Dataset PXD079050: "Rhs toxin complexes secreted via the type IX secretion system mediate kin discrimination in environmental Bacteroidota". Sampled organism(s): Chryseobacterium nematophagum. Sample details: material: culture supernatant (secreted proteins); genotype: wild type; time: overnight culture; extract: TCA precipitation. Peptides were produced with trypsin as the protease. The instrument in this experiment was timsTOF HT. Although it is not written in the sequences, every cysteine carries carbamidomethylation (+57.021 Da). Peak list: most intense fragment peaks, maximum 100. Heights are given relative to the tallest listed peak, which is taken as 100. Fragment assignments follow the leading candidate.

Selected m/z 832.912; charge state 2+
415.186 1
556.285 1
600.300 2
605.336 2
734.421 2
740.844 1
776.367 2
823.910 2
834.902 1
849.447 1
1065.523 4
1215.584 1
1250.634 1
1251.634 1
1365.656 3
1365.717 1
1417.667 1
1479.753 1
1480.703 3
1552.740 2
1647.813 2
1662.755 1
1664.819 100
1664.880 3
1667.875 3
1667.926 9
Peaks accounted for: 734.421: y6 | 849.447: y7 +D | 1065.523: y9 +SE | 1250.634: y11 +GK | 1365.656: y12 +D | 1480.703: y13 +D | 740.844: y13^2+ | 776.367: y14^2+ +A | 415.186: b4 | 600.300: b6 +GK | 823.910: parent-H2O^2+ | 1664.819: parent | 1251.634: y11 isotope
Candidate sequences: {"IADDGKSEDDLAFLR": "fairly confident"}
Share of listed intensity explained: 81%; Measured neutral mass: 1663.809 Da; Order taken from the database: G5-K6, S7-E8, D10-R15